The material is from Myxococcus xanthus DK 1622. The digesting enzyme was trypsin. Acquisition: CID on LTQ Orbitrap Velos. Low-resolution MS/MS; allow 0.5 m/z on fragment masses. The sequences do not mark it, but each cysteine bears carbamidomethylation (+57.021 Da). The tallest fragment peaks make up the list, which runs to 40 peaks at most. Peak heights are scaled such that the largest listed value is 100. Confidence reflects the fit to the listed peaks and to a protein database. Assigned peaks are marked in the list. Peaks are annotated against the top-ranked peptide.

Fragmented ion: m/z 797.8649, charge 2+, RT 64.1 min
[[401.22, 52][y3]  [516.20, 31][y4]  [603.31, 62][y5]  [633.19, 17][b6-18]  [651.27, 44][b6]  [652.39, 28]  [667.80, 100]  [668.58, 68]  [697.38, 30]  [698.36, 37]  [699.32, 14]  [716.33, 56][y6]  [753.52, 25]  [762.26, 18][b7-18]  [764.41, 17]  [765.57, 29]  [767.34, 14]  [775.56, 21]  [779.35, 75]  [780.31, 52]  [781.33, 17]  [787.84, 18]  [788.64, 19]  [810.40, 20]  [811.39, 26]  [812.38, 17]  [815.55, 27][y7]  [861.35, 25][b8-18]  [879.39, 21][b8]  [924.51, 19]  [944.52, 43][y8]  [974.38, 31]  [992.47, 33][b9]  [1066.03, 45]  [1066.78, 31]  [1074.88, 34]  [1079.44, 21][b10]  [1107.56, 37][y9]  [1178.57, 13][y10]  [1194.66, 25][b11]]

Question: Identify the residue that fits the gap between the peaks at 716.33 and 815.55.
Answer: The two peaks differ by 99.22; this matches valine (V), residue mass 99.07.

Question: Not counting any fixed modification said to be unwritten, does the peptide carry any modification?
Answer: None.

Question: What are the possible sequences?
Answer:
1) EASEAYEVLSDPER 0.99

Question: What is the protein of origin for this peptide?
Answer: Chaperone protein DnaJ (dnaJ, Q1DEA7), residues 54 to 67.